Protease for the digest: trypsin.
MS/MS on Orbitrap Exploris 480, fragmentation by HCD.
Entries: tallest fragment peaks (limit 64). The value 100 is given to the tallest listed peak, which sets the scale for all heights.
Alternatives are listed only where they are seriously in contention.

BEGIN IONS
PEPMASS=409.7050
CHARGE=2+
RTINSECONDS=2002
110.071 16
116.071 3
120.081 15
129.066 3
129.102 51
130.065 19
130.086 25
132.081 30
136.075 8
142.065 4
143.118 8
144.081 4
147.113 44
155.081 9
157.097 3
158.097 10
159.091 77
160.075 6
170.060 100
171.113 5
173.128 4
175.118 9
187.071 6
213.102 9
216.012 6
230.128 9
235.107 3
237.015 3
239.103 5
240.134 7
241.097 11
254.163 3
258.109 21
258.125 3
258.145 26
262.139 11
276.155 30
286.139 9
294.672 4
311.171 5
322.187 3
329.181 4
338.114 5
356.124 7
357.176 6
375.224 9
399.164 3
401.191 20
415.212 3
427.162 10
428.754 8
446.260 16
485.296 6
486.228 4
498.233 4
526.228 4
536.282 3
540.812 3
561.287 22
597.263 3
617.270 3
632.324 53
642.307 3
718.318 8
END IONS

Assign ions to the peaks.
[(129.102, "y1-H2O"), (130.086, "y1-NH3"), (147.113, "y1"), (159.091, "immonium W"), (230.128, "a2"), (258.109, "ADA internal"), (258.125, "b2"), (258.145, "y2-H2O"), (276.155, "y2"), (286.139, "DAV internal"), (357.176, "ADAV internal"), (375.224, "y3"), (401.191, "precursor-NH3^2+"), (446.260, "y4"), (561.287, "y5"), (632.324, "y6")]

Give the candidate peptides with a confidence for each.
WADAVEK
Chance of being right: 99%

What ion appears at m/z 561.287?
What appears at m/z 561.287 is y5, namely the last 5 residues (DAVEK), charge 1+.

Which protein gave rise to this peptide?
Uncharacterized protein (LOC100305993, I1JBN4, Glycine max), residues 186 to 192; number of other genes with the same peptide: 2.

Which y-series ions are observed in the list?
y1, y2, y3, y4, y5 and y6.